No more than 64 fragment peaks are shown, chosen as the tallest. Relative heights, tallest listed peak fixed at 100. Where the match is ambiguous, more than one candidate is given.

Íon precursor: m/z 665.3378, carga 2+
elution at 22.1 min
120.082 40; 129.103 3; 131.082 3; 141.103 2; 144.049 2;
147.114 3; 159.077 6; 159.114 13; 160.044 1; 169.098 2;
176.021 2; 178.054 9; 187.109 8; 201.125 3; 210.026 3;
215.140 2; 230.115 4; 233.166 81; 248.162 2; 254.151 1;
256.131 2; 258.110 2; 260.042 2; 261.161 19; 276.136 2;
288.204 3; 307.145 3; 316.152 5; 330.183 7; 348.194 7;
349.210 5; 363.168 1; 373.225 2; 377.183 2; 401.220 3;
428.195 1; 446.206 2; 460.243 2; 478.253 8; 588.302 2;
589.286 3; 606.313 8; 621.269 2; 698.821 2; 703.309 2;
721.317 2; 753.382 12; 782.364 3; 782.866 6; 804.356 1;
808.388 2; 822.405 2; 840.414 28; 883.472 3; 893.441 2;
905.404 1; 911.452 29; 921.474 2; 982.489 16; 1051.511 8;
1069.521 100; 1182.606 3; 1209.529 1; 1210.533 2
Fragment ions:
ion	m/z
imm F	120.08
y1-H2O	129.10
SA-CO internal	131.08
y1	147.11
SA internal	159.08
IS internal	201.13
SAA internal	230.12
a2	233.17
y2	248.16
QE internal	258.11
b2	261.16
FQ internal	276.14
b3-H2O	330.18
b3	348.19
y3	349.21
SFQ internal	363.17
AASF internal	377.18
b4-H2O	401.22
y4-H2O	460.24
y4	478.25
y5-H2O	588.30
y5-NH3	589.29
y5	606.31
y6	753.38
y7-H2O	822.41
y7	840.41
y8-H2O	893.44
y8	911.45
y9	982.49
y10-H2O	1051.51
y10	1069.52
y11	1182.61
Likeliest peptide: FISAASFQETTK - very high
Modified residues: none
Monoisotopic mass: 1328.6612 Da
Precursor error: -0.1 ppm
Share of listed intensity explained: 81%
Protein: DNA-directed RNA polymerase subunit beta' (rpoC, Q1Q127)
Protein positions: 1294-1305
Peptide ends: one end was not made by the enzyme

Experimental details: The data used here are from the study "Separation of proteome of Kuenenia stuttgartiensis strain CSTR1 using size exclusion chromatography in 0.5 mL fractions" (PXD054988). Organism: Candidatus Kuenenia stuttgartensis. French press lysis, SEC (Superdex 200, 100 mM ammonium bicarbonate), GAPDH internal standard, DTT/IAA, trypsin digestion, C18 desalting, nano-LC-MS/MS on Orbitrap Fusion, 60 min gradient. Recorded for this sample: run type: fraction series; strain: CSTR1; material: cell extract; extract: size exclusion fraction F4 (0.5 mL); fraction: F4. The digest was prepared with trypsin. MS2 spectra: HCD, acquired on Orbitrap Fusion.